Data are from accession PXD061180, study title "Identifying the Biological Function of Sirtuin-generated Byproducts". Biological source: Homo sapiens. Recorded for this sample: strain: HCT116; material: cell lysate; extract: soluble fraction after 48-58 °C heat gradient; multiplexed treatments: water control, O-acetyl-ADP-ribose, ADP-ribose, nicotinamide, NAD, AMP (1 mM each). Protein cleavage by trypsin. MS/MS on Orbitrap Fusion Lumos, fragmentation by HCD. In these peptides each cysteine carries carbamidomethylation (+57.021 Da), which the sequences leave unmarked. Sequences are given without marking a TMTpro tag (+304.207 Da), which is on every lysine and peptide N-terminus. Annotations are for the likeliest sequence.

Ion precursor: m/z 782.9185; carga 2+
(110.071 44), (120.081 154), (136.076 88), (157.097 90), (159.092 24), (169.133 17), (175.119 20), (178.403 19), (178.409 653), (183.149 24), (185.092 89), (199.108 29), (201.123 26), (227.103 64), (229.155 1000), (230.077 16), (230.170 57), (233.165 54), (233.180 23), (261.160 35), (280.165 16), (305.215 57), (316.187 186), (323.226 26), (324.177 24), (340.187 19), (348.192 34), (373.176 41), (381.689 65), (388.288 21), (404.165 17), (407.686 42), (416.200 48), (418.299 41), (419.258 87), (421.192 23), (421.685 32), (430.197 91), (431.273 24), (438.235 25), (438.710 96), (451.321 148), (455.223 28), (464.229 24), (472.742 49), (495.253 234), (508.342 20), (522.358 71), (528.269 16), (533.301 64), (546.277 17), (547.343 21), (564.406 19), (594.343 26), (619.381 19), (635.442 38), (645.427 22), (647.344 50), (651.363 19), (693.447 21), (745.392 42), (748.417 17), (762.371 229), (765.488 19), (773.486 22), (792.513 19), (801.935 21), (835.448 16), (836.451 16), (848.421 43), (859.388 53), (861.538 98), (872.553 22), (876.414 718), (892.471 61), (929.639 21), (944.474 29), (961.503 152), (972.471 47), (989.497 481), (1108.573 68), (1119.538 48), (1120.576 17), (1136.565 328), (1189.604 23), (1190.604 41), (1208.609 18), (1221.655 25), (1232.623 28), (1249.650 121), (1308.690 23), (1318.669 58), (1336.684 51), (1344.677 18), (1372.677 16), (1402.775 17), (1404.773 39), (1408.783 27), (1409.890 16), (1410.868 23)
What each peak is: 120.081 = imm. F | 157.097 = int(SP-CO) | 185.092 = int(SP) | 201.123 = int(LS) | 229.155 = y2 | 230.077 = int(ND) | 233.165 = int(IF-CO) | 261.160 = int(IF) | 305.215 = tag ion | 316.187 = y3 | 348.192 = int(FLS) | 419.258 = b1 | 533.301 = b2 | 647.344 = b3 | 762.371 = b4 | 848.421 = a5 | 859.388 = b5-NH3 | 876.414 = b5 | 961.503 = a6 | 972.471 = b6-NH3 | 989.497 = b6 | 1108.573 = a7 | 1119.538 = b7-NH3 | 1136.565 = b7 | 1221.655 = a8 | 1232.623 = b8-NH3 | 1249.650 = b8 | 1308.690 = a9 | 1318.669 = b9-H2O | 1336.684 = b9
Ranking: {"NNNDNIFLSPL": 0.99}
Modifications: only the fixed ones | Theoretical neutral mass: 1563.8218 Da | Precursor error: +0.4 ppm | Cleavage: one end was not made by the enzyme | Order taken from the database: P10-L11